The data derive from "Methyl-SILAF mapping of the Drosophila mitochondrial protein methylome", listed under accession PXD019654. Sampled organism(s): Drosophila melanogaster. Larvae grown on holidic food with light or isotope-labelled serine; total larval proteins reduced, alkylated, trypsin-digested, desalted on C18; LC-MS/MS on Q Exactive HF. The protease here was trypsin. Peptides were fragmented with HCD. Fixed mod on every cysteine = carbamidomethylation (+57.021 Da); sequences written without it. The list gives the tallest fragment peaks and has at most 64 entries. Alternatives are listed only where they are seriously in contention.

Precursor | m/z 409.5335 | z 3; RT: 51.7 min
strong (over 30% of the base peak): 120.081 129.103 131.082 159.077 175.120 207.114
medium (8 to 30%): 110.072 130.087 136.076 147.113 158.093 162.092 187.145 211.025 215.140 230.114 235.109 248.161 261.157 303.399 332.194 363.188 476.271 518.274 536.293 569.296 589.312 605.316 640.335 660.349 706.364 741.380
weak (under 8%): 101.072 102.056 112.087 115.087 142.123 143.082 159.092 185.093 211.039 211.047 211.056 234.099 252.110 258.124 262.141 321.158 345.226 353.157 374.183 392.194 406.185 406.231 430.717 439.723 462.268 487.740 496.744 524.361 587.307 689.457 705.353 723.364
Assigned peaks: y1+ +K 147.113 | y2+ +T 248.161 | y4+ +SA 406.231 | y5+ +Y 569.296 | y6+ +A 640.335 | y7+ +T 741.380 | y8++ +H 439.723 | y10++ +GG 496.744 | b2+ +SF 235.109 | y1-H2O+ 129.103 | y1-NH3+ 130.087 | y7-H2O+ 723.364 | y8-H2O++ 430.717 | y10-H2O++ 487.740 | a2+ 207.114 | int(GGH) 252.110 | int(GGHT) 353.157 | immonium H 110.072 | immonium F 120.081 | immonium Y 136.076
Possible sequences:
1. SFGGHTAYSATK - 99%
Calculated mass: 1225.5728 Da; Error: +4.8 ppm; Share of listed intensity explained: 41%; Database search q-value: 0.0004; Stretches of unproven order: S1-F2, S9-A10